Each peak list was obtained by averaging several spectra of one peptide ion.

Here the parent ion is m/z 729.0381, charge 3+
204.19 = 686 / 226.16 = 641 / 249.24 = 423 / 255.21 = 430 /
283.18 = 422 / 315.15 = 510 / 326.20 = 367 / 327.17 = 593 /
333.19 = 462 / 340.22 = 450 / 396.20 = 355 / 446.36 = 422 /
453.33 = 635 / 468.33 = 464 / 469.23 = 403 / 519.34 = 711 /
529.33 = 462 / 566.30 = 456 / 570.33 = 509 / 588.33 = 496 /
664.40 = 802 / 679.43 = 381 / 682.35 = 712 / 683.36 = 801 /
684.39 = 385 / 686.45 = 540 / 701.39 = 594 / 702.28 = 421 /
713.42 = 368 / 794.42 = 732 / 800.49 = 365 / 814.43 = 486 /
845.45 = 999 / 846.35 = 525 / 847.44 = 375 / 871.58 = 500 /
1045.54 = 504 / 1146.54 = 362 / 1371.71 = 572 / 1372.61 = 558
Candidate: LAAC[Carbamidomethyl]ATLIPGATSLYYWEGK, confident
Formula: C101H153N23O29S
Monoisotopic mass: 2184.0925 Da
Matched intensity: 45%
Source protein: Divalent-cation tolerance protein CutA (cutA, P69488)
Ion assignments: 845.45 [y_6+], 683.36 [b_7-H2O+], 682.35 [y_5+], 519.34 [y_4+], 204.19 [y_2+], 701.39 [b_7+], 1371.71 [y_12+], 1372.61 [y_12+ M+1], 686.45 [y_12++], 846.35 [y_6+ M+1], 1045.54 [y_8+], 588.33 [b_6+], 814.43 [b_8+], 333.19 [y_3+], 684.39 [b_7-H2O+ M+1], 1146.54 [y_9+]

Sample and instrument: Species of origin: Escherichia coli. MS/MS fragmentation: HCD. Expect fragment mass errors of up to 0.5 m/z.